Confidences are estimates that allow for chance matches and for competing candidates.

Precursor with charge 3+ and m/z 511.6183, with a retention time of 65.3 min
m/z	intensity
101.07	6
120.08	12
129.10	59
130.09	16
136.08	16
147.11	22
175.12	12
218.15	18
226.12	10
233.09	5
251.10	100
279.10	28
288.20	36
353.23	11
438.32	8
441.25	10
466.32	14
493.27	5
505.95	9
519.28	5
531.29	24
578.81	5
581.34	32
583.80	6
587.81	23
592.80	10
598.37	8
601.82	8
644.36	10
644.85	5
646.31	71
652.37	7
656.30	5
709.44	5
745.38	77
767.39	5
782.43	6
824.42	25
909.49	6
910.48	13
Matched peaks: 147.11 (y1 +K), 218.15 (y2 +A), 652.37 (y6), 767.39 (y7 +D), 824.42 (y8 +G), 353.23 (b3 +RPV), 466.32 (b4 +L), 581.34 (b5 +N[+0.9840]), 709.44 (b6 +K), 441.25 (b8²⁺ +GD), 601.82 (b11²⁺ +SSF), 129.10 (y1-H2O), 130.09 (y1-NH3), 519.28 (b10-H2O²⁺), 592.80 (b11-H2O²⁺), 438.32 (a4), 505.95 (precursor-NH3³⁺), 120.08 (immonium F)
Possible peptides:
#1 RPVLN[+0.9840]KGDSSFIAK, almost certain
Modified residues: deamidation on N5; Share of listed intensity explained: 37%; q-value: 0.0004; Protein: Cytochrome c oxidase subunit 5A, mitochondrial (COX5A, P00424); Residues: 84-97; Protein's organism: Saccharomyces cerevisiae; Precursor neutral mass: 1531.833 Da; Residues whose order the peaks leave open: R1-V3, S9-F11

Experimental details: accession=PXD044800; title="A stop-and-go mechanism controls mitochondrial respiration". organism=Saccharomyces cerevisiae. Conditions of this sample: material: mitochondria. Digestion protease: trypsin. Data were collected on Orbitrap Exploris 480.